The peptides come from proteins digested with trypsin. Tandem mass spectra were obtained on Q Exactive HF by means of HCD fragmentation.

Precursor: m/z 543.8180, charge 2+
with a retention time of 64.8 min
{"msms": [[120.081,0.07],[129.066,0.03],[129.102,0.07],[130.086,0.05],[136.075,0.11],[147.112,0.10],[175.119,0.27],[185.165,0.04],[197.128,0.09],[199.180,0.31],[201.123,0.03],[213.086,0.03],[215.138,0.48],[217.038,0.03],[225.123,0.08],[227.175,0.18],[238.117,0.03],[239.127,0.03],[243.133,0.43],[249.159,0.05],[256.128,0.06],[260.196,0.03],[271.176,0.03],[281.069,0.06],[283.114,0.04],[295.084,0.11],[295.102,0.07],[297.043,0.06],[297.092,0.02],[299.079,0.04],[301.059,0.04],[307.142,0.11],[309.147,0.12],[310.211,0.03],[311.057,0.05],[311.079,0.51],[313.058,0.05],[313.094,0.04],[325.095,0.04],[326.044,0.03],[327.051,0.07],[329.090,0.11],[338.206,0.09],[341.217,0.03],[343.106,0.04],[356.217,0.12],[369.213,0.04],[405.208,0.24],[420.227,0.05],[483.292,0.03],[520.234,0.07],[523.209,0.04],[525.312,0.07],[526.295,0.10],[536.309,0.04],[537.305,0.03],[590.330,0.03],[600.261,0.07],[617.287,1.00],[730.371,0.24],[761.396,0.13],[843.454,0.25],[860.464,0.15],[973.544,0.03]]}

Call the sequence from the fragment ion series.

Converting the precursor at m/z 543.8180 (2+) to neutral mass gives 1085.621 Da.

Beginning at water plus a proton (19.018), read the y ions from the C-terminus:
y1 147.112: +128.094 = K
y2 307.142: +160.030 = C(+57.02)
y3 420.227: +113.085 = L/I
y5 590.330: +170.103 = a mass that would fit A + V, or G + L/I
y7 761.396: +171.066 = a mass that would fit G + N
y8 860.464: +99.068 = V
y9 973.544: +113.080 = L/I
Delta mass, final y ion to intact peptide (MH+): 113.08 = L/I

From these steps alone: LLV[gap 171.066][gap 170.103]LC(+57.02)K. Leu and Ile weigh the same, so both are written L.

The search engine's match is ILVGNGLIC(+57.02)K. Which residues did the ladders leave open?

171.066: GN, 171.064 by calculation
170.103: GL, 170.106 by calculation
Its calculated mass is 1085.627 Da, and the precursor gives 1085.621.

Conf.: 0.99
Peak identities:
129.10: y1-H2O
130.09: y1-NH3
147.11: y1
199.18: a2
227.18: b2
307.14: y2
420.23: y3
537.31: b6-NH3
590.33: y5
761.40: y7
860.46: y8
973.54: y9